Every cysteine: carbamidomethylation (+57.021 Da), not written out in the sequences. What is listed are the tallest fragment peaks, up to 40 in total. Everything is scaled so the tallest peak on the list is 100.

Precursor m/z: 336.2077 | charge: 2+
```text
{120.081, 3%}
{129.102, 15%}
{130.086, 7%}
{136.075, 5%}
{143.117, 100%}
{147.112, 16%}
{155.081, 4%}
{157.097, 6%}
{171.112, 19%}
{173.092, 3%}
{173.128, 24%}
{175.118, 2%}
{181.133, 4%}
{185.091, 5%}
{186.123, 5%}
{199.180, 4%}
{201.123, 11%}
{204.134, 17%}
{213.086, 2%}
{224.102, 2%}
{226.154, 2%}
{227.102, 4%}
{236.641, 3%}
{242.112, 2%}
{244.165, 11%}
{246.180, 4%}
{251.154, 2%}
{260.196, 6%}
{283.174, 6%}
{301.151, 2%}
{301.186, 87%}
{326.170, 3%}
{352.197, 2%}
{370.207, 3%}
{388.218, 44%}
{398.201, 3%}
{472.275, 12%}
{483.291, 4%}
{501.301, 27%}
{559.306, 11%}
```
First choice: GLISPGK (prob. 0.99)
Chemical formula: C30H54N8O9
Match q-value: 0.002
Protein match: Tryptophan synthase beta chain-like PALP domain-containing protein (AXG93_2543s1100, A0A176VML6)
Species: Marchantia polymorpha
Residues whose order the peaks leave open: G1-L2
Ions assigned:
ion	m/z
y1	147.11
y2	204.13
y3	301.19
y4	388.22
y5	501.30
y5²⁺	251.15
b2	171.11
y1-H2O	129.10
y1-NH3	130.09
y2-H2O	186.12
y3-H2O	283.17
y4-H2O	370.21
y5-H2O	483.29
a2	143.12
internal PG	155.08
internal SP-CO	157.10
internal IS-CO	173.13
internal SP	185.09
internal IS	201.12
internal SPG-H2O	224.10
internal SPG	242.11

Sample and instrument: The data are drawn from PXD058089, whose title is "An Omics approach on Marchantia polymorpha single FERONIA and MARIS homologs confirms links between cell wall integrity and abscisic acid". This one is from Marchantia polymorpha. The sample: run type: fraction series; material: thallus with rhizoids; pooled conditions: Tak-1, Tak-2, Mpfer-1, Mpmri-1; extract: strong cation exchange fractionation; fraction: SCX fraction 5. Digestion enzyme: trypsin. Acquisition: HCD on Q Exactive Plus.